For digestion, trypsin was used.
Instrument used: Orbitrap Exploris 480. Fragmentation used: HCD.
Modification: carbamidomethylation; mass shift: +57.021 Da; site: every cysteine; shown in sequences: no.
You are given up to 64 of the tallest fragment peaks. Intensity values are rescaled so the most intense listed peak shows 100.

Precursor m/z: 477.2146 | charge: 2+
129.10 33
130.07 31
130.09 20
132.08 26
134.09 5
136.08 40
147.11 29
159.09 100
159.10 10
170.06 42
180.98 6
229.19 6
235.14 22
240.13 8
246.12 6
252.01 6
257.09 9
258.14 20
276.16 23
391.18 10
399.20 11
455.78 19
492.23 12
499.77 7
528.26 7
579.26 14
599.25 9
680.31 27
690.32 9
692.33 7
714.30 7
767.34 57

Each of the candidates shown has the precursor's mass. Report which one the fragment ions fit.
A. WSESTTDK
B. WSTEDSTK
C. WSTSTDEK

C: WSTSTDEK. Series b and y, matched ions: 3 for A, 4 for B and 7 for C.

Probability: 0.99
Interpreted peaks: 129.10 (y1-H2O), 130.09 (y1-NH3), 147.11 (y1), 159.09 (immonium W), 246.12 (a2), 258.14 (y2-H2O), 276.16 (y2), 391.18 (y3), 492.23 (y4), 579.26 (y5), 680.31 (y6), 767.34 (y7)